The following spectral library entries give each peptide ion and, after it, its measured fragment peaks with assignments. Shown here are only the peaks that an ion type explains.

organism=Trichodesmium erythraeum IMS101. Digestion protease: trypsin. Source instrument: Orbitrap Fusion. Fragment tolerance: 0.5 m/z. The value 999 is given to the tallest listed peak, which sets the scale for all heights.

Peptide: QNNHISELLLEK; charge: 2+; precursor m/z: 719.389
147.16;705 (y1)
215.13;355 (a2)
226.08;346 (b2-17)
243.15;290 (b2)
276.19;931 (y2)
357.16;270 (b3)
389.23;725 (y3)
390.10;243 (y3 M+1)
476.18;240 (b4-18)
477.20;759 (b4-17)
478.21;296 (b4-17 M+1)
502.27;423 (y4)
579.25;372 (a5)
589.20;314 (b5-18)
590.25;453 (b5-17)
655.36;420 (y11^2+)
677.26;369 (b6-17)
694.30;418 (b6)
710.31;401 (p-18^2+)
744.36;266 (y6)
805.37;424 (b7-18)
806.34;999 (b7-17)
807.34;661 (b7-17 M+1)
823.33;255 (b7)
831.40;589 (y7)
832.38;364 (y7 M+1)
918.40;626 (b8-18)
936.40;494 (b8)
944.52;512 (y8)
1032.50;535 (b9-17)
Reliability: confident

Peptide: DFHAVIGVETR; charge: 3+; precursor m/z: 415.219
157.13;152 (y1-18)
158.06;200 (y1-17)
175.19;281 (y1)
235.14;78 (a2)
258.12;49 (y2-18)
259.13;133 (y2-17)
276.16;774 (y2)
382.16;207 (b3-18)
387.17;206 (y3-18 or y7^2+)
400.17;880 (b3)
401.15;273 (b3 M+1)
405.19;718 (y3)
406.20;169 (y3 M+1)
443.16;106 (a4)
453.21;46 (b4-18)
471.19;999 (b4)
472.17;359 (b4 M+1)
504.26;157 (y4)
505.24;59 (y4 M+1)
561.28;899 (y5)
562.26;335 (y5 M+1)
570.26;403 (b5)
571.21;185 (b5 M+1)
674.37;59 (y6)
740.35;60 (b7)
Reliability: confident

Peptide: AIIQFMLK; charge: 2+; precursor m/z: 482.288
147.14;132 (y1)
157.17;999 (a2)
185.09;228 (b2)
242.15;385 (y2-18)
260.13;233 (y2)
374.20;34 (y3-17)
538.26;500 (y4)
539.31;146 (y4 M+1)
649.27;250 (y5-17)
666.29;185 (y5)
667.37;76 (y5 M+1)
779.41;512 (y6)
780.48;266 (y6 M+1)
Reliability: confident

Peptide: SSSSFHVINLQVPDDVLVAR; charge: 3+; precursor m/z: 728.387
246.21;26 (y2)
328.18;121 (y3-17)
345.32;52 (y3)
441.26;22 (y4-17)
442.80;134 (y8^2+)
458.35;104 (y4)
480.24;29 (b9^2+)
536.82;31 (b10^2+)
540.31;64 (y5-17)
541.31;31 (y5-17 M+1)
557.40;206 (y5)
615.32;24 (b6-18)
633.25;108 (b6)
634.25;52 (b6 M+1)
672.44;201 (y6)
673.43;99 (y6 M+1)
714.30;25 (b7-18)
732.34;192 (b7)
733.33;104 (b7 M+1)
787.43;199 (y7)
788.43;105 (y7 M+1)
845.41;143 (b8)
867.48;24 (y8-17)
884.49;999 (y8)
885.47;672 (y8 M+1)
959.42;213 (b9)
960.41;167 (b9 M+1)
983.52;131 (y9)
1072.51;136 (b10)
1073.46;116 (b10 M+1)
1111.52;19 (y10)
1183.58;22 (b11-17)
1200.57;93 (b11)
1299.61;24 (b12)
Reliability: confident

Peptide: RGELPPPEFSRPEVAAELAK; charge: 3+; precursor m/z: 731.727
129.20;327 (a1 or y1-18)
147.06;365 (y1)
218.08;252 (y2)
331.14;129 (y3)
343.14;213 (b3)
456.21;362 (b4)
457.21;98 (b4 M+1)
531.25;114 (y5)
747.33;214 (b7)
796.43;185 (b14^2+)
831.84;309 (b15^2+)
867.88;413 (b16^2+)
876.45;206 (b8)
927.34;249 (y9)
931.89;999 (b17^2+)
988.39;205 (b18^2+)
1023.97;163 (b19^2+)
Reliability: confident

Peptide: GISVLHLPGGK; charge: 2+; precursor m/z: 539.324
143.08;699 (a2)
147.09;496 (y1)
171.10;386 (b2)
204.12;171 (y2)
240.04;179 (b3-18)
244.08;167 (y3-17)
258.18;197 (b3)
261.08;233 (y3)
339.19;196 (b4-18)
358.15;999 (y4)
454.22;329 (y9^2+ or y5-17)
471.18;360 (y5)
472.24;151 (y5 M+1)
607.29;214 (b6)
608.28;442 (y6)
720.45;182 (b7)
721.35;419 (y7)
907.48;274 (y9)
Reliability: confident